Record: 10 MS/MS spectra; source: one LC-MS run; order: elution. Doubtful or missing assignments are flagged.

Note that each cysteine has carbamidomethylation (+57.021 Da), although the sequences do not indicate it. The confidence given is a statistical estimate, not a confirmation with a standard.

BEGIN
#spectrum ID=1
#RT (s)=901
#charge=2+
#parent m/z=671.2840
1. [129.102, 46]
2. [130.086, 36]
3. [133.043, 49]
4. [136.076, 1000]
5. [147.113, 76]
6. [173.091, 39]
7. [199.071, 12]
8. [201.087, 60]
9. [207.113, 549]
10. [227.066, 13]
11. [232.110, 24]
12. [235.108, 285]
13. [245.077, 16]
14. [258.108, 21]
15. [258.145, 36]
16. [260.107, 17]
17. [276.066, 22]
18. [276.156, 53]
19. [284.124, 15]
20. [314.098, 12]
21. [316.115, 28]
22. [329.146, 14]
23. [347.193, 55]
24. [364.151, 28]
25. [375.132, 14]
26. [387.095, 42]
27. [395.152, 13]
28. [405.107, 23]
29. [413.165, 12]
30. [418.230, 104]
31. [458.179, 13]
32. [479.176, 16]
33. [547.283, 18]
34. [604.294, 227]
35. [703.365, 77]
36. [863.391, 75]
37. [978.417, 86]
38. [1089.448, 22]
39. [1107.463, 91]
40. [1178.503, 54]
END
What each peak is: [(129.102, "y1-H2O"), (130.086, "y1-NH3"), (133.043, "imm C(cam)"), (136.076, "imm Y"), (147.113, "y1"), (173.091, "int. AE-CO"), (201.087, "int. AE"), (207.113, "a2"), (227.066, "int. ED-H2O"), (232.110, "int. CV-CO"), (235.108, "b2"), (245.077, "int. ED"), (258.108, "int. GEA"), (258.145, "y2-H2O"), (260.107, "int. CV"), (276.066, "int. DC"), (276.156, "y2"), (316.115, "int. AED"), (329.146, "int. GEAA"), (347.193, "y3"), (364.151, "b3"), (375.132, "int. DCV"), (387.095, "int. EDC-H2O"), (405.107, "int. EDC"), (418.230, "y4"), (479.176, "b4"), (604.294, "y6"), (703.365, "y7"), (863.391, "y8"), (978.417, "y9"), (1089.448, "y10-H2O"), (1107.463, "y10"), (1178.503, "y11")]
Candidate: YAEDCVGEAAEK 99%

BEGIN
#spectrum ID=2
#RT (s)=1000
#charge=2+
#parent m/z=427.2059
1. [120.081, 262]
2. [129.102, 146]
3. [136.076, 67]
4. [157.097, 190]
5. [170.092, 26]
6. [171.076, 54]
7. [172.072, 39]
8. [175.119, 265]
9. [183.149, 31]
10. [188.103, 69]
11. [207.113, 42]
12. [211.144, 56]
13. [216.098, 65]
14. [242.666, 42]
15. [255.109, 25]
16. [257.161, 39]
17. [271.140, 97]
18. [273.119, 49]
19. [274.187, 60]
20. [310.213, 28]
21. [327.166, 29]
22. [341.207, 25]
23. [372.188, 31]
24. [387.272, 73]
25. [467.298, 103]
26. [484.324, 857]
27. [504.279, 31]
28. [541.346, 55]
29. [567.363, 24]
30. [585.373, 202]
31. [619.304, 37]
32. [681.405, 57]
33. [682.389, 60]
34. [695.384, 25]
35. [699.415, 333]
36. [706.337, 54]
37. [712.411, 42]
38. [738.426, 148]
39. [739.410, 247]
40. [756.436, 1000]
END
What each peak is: [(120.081, "imm F"), (175.119, "y1"), (207.113, "a2"), (273.119, "y2-NH3"), (504.279, "y4"), (619.304, "y5"), (706.337, "y6")]
Candidate: FSDTIDR 90%

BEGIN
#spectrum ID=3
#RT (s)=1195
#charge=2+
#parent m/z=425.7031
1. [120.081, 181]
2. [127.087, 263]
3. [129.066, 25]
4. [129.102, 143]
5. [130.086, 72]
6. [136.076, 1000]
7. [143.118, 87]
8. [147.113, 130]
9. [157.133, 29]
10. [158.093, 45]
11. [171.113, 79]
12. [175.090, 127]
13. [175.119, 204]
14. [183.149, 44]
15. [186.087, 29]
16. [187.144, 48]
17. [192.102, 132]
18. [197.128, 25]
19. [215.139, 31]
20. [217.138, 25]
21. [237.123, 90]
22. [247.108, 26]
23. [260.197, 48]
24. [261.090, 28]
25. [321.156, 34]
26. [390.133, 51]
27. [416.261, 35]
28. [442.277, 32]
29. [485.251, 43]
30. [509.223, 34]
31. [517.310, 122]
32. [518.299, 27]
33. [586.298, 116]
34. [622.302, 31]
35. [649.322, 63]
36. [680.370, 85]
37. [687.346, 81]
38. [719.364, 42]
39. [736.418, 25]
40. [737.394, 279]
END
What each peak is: [(129.102, "y1-H2O"), (130.086, "y1-NH3"), (147.113, "y1"), (509.223, "y4"), (622.302, "y5"), (719.364, "y6")]
Candidate: MPICMAK 90%

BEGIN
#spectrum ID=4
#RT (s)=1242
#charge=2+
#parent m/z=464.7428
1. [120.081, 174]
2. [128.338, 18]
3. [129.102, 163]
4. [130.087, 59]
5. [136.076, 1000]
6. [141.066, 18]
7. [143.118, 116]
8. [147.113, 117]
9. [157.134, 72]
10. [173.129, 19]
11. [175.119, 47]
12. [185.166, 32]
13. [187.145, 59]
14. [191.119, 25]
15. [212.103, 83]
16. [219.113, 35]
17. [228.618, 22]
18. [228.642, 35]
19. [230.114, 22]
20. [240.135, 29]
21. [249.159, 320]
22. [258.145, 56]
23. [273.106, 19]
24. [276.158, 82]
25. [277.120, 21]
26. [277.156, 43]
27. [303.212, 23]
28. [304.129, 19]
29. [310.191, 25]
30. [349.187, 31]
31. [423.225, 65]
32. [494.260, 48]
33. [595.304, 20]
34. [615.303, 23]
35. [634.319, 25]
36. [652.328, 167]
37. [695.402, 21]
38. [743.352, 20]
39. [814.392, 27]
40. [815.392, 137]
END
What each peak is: [(120.081, "imm F"), (129.102, "y1-H2O"), (130.087, "y1-NH3"), (136.076, "imm Y"), (147.113, "y1"), (191.119, "int. AF-CO"), (212.103, "int. GTA-H2O"), (219.113, "int. AF"), (230.114, "int. GTA"), (249.159, "a2"), (258.145, "y2-H2O"), (276.158, "y2"), (277.120, "int. FE"), (277.156, "b2"), (423.225, "y3"), (494.260, "y4"), (595.304, "y5"), (634.319, "y6-H2O"), (652.328, "y6"), (815.392, "y7")]
Candidate: IYGTAFEK 99%

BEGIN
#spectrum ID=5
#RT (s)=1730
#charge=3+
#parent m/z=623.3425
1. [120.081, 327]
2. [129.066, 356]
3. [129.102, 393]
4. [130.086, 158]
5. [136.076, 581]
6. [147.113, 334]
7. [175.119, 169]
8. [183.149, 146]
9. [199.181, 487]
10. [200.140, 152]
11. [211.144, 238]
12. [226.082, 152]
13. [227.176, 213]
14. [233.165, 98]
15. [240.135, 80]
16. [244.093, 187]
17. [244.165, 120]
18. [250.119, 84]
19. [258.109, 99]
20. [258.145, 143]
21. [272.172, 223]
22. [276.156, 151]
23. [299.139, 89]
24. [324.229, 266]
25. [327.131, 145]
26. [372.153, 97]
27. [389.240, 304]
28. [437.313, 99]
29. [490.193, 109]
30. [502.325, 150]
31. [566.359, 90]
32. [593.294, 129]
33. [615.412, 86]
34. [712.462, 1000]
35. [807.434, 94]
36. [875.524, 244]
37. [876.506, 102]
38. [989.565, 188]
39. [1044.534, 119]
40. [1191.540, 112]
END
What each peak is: [(129.102, "y1-H2O"), (130.086, "y1-NH3"), (147.113, "y1"), (199.181, "a2"), (227.176, "b2"), (244.165, "y2"), (1044.534, "y9")]
Candidate: ILADGGALIIM[Oxidation]SHMGKPK 45%; else ILADGGALIIMSHM[Oxidation]GKPK 10%
Looks chimeric with: GAENYPLIIEK/2 at m/z 623.84, with b2 129.066, b3 258.109, y2 276.156, b4 372.153, y3 389.240, y4 502.325, y6 712.462, y7 875.524, y8 989.565

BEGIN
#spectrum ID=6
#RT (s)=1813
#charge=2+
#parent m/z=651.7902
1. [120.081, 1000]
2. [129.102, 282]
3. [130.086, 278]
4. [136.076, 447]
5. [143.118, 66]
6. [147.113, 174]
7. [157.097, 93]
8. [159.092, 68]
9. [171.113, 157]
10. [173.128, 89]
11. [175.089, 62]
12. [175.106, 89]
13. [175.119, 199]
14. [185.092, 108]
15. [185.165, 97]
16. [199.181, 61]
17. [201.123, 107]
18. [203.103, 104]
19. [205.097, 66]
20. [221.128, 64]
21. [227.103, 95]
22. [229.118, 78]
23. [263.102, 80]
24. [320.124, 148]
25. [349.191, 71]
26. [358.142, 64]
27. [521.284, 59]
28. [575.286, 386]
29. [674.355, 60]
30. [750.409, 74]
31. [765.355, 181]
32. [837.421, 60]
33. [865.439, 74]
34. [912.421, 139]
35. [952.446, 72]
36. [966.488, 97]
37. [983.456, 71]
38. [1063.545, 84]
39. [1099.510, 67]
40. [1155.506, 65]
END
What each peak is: [(120.081, "imm F"), (175.119, "y1"), (205.097, "b2"), (320.124, "b3"), (521.284, "y4"), (765.355, "y6"), (912.421, "y7"), (983.456, "y8"), (1155.506, "y10")]
Candidate: FGDAFDEAQFR 99%

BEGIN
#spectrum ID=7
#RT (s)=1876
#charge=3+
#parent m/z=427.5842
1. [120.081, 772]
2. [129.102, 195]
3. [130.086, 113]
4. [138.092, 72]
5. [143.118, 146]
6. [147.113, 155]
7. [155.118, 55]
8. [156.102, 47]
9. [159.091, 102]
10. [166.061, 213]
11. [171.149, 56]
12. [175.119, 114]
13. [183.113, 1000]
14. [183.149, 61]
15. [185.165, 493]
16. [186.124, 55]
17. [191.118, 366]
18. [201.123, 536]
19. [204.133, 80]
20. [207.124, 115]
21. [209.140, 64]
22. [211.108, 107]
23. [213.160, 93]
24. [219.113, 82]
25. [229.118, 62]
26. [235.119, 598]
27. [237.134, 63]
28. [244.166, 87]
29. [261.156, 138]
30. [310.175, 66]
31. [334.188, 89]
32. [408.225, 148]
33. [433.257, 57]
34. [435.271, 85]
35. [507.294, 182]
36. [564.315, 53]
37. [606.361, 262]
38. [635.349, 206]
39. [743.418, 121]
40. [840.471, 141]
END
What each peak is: [(120.081, "imm F"), (129.102, "y1-H2O"), (130.086, "y1-NH3"), (147.113, "y1"), (186.124, "y2-H2O"), (201.123, "a2"), (204.133, "y2"), (211.108, "b2-H2O"), (229.118, "b2"), (261.156, "y3"), (310.175, "b3-H2O"), (334.188, "int. PHV"), (408.225, "y4"), (433.257, "int. PHVV"), (507.294, "y5"), (606.361, "y6"), (743.418, "y7"), (840.471, "y8")]
Candidate: EVVIPHVVFGGK 99%

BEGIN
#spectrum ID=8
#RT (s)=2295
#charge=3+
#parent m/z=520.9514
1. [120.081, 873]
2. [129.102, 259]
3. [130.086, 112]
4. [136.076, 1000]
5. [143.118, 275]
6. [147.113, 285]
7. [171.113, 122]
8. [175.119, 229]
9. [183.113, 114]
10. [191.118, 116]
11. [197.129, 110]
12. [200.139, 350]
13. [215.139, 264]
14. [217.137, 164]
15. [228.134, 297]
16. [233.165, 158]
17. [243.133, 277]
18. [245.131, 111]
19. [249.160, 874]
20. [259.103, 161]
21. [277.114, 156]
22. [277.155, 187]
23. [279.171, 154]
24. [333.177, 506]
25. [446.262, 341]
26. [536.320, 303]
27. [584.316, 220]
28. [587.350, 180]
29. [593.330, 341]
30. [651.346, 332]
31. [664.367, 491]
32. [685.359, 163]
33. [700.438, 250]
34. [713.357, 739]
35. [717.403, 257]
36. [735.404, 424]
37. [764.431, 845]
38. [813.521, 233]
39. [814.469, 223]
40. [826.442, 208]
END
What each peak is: [(120.081, "imm F"), (129.102, "y1-H2O"), (130.086, "y1-NH3"), (147.113, "y1"), (333.177, "y3"), (446.262, "y4"), (584.316, "b5"), (593.330, "y5"), (664.367, "y6"), (685.359, "a6"), (713.357, "b6"), (735.404, "y7"), (826.442, "b7")]
Candidate: ANRLEELAAFIGEK 99%

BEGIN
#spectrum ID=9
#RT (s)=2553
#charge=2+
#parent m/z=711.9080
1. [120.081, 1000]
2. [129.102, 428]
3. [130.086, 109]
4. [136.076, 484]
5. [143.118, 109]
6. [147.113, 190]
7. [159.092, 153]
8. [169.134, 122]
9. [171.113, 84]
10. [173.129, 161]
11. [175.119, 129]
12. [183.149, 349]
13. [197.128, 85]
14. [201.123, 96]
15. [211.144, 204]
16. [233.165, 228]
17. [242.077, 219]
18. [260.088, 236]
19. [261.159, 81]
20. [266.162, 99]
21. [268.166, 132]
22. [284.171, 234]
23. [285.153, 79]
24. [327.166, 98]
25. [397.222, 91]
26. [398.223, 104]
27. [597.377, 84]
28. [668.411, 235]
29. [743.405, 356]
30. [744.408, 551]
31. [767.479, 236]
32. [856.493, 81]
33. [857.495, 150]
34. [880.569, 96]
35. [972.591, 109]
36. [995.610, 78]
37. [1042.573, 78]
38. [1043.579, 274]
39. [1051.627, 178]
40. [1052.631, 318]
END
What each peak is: [(129.102, "y1-H2O"), (130.086, "y1-NH3"), (147.113, "y1"), (242.077, "b3-NH3"), (266.162, "y2-H2O"), (284.171, "y2"), (597.377, "y5"), (668.411, "y6"), (767.479, "y7"), (880.569, "y8"), (1051.627, "y10")]
Candidate: NGSIGNLVATVLHK 99%

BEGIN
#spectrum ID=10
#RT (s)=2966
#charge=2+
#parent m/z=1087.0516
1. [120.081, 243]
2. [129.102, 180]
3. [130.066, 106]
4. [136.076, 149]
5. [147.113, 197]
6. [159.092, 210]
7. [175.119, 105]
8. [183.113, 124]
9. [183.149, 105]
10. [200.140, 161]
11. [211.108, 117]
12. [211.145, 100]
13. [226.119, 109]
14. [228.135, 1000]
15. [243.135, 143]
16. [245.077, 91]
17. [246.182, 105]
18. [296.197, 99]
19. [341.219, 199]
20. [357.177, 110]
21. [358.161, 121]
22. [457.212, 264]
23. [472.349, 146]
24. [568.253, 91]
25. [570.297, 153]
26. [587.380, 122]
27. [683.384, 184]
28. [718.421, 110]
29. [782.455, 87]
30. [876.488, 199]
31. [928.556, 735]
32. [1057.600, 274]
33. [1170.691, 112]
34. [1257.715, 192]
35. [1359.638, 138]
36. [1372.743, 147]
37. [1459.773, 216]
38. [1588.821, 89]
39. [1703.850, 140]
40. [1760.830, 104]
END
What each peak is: [(129.102, "y1-H2O"), (147.113, "y1"), (183.149, "int. PL-CO"), (200.140, "a2"), (211.108, "b2-NH3"), (211.145, "int. PL"), (228.135, "b2"), (243.135, "int. LE"), (245.077, "int. ED"), (246.182, "y2"), (341.219, "b3"), (357.177, "int. NLE"), (358.161, "int. LED"), (457.212, "int. PLMD"), (472.349, "y4"), (570.297, "int. PLMDL"), (587.380, "y5"), (683.384, "int. PLMDLL"), (718.421, "y6"), (928.556, "y8"), (1057.600, "y9"), (1170.691, "y10"), (1257.715, "y11"), (1372.743, "y12"), (1459.773, "y13"), (1588.821, "y14"), (1703.850, "y15")]
Candidate: LNLEDESDSLEPLMDLLVK 99%

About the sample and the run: The protein sample was treated with trypsin for digestion. Setup: Q Exactive HF, HCD.